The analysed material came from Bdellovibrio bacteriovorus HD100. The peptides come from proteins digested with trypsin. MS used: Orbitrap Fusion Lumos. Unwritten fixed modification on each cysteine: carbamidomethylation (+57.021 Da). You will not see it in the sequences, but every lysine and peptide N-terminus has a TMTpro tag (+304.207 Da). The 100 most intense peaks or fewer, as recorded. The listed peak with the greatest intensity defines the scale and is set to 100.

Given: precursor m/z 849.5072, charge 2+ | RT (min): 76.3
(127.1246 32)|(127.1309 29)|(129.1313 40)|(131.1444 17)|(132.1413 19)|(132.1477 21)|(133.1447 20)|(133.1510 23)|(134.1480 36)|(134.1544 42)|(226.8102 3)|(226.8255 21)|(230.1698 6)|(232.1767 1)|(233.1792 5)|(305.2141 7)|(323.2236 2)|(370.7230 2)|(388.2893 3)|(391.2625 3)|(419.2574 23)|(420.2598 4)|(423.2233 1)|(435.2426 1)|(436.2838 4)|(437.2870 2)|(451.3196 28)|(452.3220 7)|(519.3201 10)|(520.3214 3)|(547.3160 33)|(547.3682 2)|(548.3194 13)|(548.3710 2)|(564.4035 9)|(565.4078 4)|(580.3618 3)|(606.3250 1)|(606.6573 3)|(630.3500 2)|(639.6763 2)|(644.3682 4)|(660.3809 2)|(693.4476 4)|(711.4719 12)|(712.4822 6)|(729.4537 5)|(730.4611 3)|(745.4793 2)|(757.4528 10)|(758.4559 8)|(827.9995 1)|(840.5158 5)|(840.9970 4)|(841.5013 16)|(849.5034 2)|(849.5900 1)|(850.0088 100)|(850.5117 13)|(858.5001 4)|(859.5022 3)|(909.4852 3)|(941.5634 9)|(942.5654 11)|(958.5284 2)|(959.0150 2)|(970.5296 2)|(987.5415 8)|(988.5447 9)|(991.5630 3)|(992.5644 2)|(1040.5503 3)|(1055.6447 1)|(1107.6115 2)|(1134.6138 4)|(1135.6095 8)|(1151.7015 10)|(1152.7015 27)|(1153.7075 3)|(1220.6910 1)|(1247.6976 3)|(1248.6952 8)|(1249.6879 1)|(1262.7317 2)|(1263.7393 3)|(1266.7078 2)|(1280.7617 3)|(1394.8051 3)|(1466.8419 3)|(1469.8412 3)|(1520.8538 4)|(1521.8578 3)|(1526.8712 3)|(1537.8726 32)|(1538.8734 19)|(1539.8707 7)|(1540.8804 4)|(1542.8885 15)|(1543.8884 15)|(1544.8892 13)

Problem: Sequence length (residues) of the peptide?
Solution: Residues: 9.

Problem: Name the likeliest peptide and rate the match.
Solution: NQPITEFLK (99%)

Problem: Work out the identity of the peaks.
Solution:
  127.1246 reporter
  127.1309 reporter
  129.1313 reporter
  131.1444 reporter
  132.1413 reporter
  132.1477 reporter
  133.1447 reporter
  133.1510 reporter
  134.1480 reporter
  134.1544 reporter
  305.2141 cleaved tag
  391.2625 a(1)
  419.2574 b(1)
  420.2598 b(1) M+1
  451.3196 y(1)
  452.3220 y(1) M+1
  519.3201 a(2)
  520.3214 a(2) M+1
  547.3160 b(2)
  548.3194 b(2) M+1
  564.4035 y(2)
  565.4078 y(2) M+1
  644.3682 b(3)
  711.4719 y(3)
  729.4537 a(4)
  730.4611 a(4) M+1
  757.4528 b(4)
  758.4559 b(4) M+1
  840.5158 y(4)
  840.9970 parent-NH3++
  849.5034 parent++
  858.5001 b(5)
  859.5022 b(5) M+1
  941.5634 y(5)
  942.5654 y(5) M+1
  987.5415 b(6)
  988.5447 b(6) M+1
  1134.6138 b(7)
  1151.7015 y(7)
  1247.6976 b(8)
  1262.7317 y(8)-NH3
  1263.7393 y(8)-NH3 M+1

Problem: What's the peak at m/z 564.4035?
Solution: m/z 564.4035 represents y(2), namely the last 2 residues (LK), charge 1+.

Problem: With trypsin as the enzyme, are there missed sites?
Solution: It has none.

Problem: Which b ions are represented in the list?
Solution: b1, b2, b3, b4, b5, b6, b7 and b8.